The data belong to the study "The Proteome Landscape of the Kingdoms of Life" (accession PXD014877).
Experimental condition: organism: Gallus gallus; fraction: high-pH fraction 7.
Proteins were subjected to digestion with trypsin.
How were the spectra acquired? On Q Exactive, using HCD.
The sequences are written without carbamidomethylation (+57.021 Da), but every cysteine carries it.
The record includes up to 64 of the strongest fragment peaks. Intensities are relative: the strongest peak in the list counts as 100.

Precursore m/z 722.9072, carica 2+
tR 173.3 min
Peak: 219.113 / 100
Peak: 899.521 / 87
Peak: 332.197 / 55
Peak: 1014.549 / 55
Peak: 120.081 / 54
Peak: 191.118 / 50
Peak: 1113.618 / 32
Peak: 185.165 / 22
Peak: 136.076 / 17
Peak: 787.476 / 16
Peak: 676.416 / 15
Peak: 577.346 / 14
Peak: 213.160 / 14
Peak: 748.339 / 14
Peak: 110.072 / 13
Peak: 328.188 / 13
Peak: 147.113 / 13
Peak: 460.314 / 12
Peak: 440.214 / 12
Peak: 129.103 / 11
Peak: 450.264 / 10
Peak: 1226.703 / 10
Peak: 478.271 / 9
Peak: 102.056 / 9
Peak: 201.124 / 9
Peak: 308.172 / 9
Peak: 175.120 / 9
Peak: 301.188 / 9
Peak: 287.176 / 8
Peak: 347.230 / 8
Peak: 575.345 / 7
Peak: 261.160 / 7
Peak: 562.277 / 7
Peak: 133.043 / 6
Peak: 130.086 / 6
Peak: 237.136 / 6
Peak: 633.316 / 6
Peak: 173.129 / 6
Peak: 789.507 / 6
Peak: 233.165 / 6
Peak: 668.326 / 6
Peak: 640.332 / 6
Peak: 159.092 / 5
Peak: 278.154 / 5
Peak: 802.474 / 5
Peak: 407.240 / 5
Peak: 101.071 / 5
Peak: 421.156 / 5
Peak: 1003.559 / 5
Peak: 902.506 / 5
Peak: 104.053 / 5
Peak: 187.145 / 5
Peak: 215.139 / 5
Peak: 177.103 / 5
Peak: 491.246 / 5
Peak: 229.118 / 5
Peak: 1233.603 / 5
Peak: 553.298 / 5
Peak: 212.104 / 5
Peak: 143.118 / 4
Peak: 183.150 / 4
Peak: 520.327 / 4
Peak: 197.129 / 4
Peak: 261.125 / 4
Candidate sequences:
#1 AFLVDPNLDLSIK | very strong, 99%
PTMs: none | Elemental formula: C67H109N15O20 | Mass error: +1.7 ppm | Matched intensity: 70% | Order taken from the database: A1-F2, N7-L8, S11-I12
Assigned peaks: 219.113: b(2), 899.521: y(8), 332.197: b(3), 1014.549: y(9), 120.081: imm. F, 191.118: a(2), 1113.618: y(10), 185.165: int. LV-CO, 213.160: int. LV, 328.188: int. LVD, 147.113: y(1), 460.314: y(4), 440.214: int. DPNL, 129.103: y(1)-H2O, 450.264: y(8)²⁺, 1226.703: y(11), 201.124: int. LS, 347.230: y(3), 575.345: y(5), 261.160: int. FL, 130.086: y(1)-NH3, 173.129: int. LS-CO, 233.165: int. FL-CO, 640.332: int. PNLDLS, 802.474: y(7), 229.118: int. LD, 553.298: int. PNLDL, 212.104: int. PN